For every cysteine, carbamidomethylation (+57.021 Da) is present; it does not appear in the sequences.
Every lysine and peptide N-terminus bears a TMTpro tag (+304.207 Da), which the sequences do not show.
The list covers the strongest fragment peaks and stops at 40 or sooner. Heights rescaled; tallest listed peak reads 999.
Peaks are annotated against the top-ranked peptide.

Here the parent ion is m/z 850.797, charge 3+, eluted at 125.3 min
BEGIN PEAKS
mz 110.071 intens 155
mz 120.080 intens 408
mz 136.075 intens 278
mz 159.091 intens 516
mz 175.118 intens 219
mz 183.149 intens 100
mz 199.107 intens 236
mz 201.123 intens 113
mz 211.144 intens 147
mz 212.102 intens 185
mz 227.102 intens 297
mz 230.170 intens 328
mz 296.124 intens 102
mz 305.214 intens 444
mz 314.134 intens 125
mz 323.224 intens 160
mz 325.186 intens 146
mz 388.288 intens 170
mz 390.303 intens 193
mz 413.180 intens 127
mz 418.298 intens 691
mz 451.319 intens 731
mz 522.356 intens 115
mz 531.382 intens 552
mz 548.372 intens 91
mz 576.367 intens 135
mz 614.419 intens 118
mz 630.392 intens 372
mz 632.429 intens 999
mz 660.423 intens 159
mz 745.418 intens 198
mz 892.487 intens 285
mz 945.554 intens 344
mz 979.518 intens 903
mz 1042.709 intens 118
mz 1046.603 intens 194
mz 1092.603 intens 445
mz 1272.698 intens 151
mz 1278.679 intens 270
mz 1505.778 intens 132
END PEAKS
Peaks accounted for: 175.12 y(1) | 630.39 y(6) | 745.42 y(7) | 892.49 y(8) | 979.52 y(9) | 1092.60 y(10) | 1278.68 y(11) | 418.30 b(1) | 531.38 b(2) | 632.43 b(3) | 945.55 b(6) | 1046.60 b(7) | 1272.70 b(9) | 614.42 b(3)-H2O | 390.30 a(1) | 199.11 internal TP | 201.12 internal LS | 227.10 internal PE | 296.12 internal PTD-H2O | 314.13 internal PTD | 413.18 internal PEW | 120.08 imm(F) | 159.09 imm(W) | 305.21 cleaved tag
ID: LLTPTDTPEWLSFDVTGVVR
Estimated probability: 0.99
Molecular formula: C111[13C]7H185N25[15N]2O35; Calculated monoisotopic mass: 2549.3702 Da; Matched intensity: 73%; Cleavages seen: 12 of 19; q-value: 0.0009; Protein match: Transforming growth factor beta-1 proprotein (Tgfb1, P04202); Position in protein: 186-205; Protein's organism: Mus musculus

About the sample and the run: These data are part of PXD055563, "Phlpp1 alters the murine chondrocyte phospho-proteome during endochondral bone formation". Source organism: Mus musculus. Experimental condition: material: chondrocytes; extract: total protein (unenriched); fraction: 12. The protease here was trypsin. The mass spectrometer used for acquisition was Orbitrap Fusion Lumos.